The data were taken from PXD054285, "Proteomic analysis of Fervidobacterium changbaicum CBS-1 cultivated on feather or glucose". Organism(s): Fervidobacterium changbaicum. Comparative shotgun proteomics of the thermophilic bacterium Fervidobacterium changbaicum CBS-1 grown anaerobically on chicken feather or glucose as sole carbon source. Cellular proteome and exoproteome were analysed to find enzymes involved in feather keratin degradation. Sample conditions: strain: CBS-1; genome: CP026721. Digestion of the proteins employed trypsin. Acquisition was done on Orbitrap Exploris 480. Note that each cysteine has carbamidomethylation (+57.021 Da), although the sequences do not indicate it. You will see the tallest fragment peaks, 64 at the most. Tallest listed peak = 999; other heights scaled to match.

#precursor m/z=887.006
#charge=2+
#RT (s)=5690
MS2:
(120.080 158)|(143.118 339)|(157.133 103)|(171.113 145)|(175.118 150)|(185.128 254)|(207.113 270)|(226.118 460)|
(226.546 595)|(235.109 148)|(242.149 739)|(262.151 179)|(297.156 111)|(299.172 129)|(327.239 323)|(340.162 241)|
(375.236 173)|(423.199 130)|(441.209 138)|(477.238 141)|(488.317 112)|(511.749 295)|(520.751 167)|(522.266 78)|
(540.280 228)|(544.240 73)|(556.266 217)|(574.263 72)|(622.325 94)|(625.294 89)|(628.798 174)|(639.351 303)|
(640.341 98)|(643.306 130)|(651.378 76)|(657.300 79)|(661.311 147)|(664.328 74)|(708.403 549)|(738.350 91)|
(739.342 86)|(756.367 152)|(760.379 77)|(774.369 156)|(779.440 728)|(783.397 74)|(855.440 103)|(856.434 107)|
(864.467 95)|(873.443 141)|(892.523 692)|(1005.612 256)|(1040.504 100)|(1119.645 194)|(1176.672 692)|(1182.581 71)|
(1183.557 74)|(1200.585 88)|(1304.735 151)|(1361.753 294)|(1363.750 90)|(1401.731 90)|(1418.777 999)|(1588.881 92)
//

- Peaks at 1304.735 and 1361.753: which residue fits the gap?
  The distance between the peaks is 57.018, which fits the residue mass of glycine (G), 57.021.

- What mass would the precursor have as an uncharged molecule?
  Take the m/z, subtract 1.00728, multiply what remains by 2, and you get 1771.997 Da.

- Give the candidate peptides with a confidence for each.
  IAGIGGQGNLLAGYILSR (99%)

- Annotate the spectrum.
  y1 175.12
y2 262.15
y3 375.24
y4 488.32
y5 651.38
y6 708.40
y7 779.44
y8 892.52
y9 1005.61
y10 1119.65
y11 1176.67
y12 1304.74
y13 1361.75
y14 1418.78
y16 1588.88
b2 185.13
b3 242.15
a2 157.13
GI-CO internal 143.12
GI internal 171.11
AGIG internal 299.17

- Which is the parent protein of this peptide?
  Pyruvate oxidoreductase subunit gamma (CBS1_03130, A0ABX5QRW0), residues 11 to 28.

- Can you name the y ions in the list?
  y1, y2, y3, y4, y5, y6, y7, y8, y9, y10, y11, y12, y13, y14 and y16.

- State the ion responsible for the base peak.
  The peak at m/z 1418.777 comes from y14, that is, the last 14 residues (GGQGNLLAGYILSR), charge 1+.

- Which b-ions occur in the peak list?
  b2 and b3.